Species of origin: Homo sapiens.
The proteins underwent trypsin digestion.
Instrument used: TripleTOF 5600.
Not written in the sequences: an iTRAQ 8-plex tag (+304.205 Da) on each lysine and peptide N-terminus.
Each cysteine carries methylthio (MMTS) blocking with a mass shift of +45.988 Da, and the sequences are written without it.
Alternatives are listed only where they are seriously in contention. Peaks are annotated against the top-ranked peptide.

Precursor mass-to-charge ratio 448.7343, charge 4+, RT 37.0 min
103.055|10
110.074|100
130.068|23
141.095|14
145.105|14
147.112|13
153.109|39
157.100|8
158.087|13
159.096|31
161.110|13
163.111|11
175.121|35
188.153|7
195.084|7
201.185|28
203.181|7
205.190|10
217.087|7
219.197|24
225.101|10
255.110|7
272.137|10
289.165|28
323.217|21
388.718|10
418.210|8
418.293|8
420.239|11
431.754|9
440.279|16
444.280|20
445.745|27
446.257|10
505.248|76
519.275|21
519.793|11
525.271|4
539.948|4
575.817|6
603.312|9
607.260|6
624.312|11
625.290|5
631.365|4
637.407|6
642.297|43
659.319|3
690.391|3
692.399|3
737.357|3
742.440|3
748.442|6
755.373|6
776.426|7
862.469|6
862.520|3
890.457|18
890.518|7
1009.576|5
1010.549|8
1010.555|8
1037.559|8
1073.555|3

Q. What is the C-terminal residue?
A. Residue: arginine (R).

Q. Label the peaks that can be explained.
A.
m/z 110.074: imm H
m/z 642.297: y5
m/z 175.121: y1
m/z 289.165: y2
m/z 445.745: b4++
m/z 519.275: b5++
m/z 272.137: y2-NH3
m/z 388.718: b3++
m/z 418.210: y3
m/z 1037.559: b5
m/z 776.426: b3
m/z 575.817: b6++
m/z 755.373: y6
m/z 748.442: a3
m/z 539.948: b10+++
m/z 737.357: y6-H2O

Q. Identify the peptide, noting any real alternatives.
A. RWENFIHSENR (confidence 99%)

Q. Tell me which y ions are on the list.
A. y1, y2, y3, y5 and y6.

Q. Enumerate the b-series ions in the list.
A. b3, b4, b5, b6 and b10.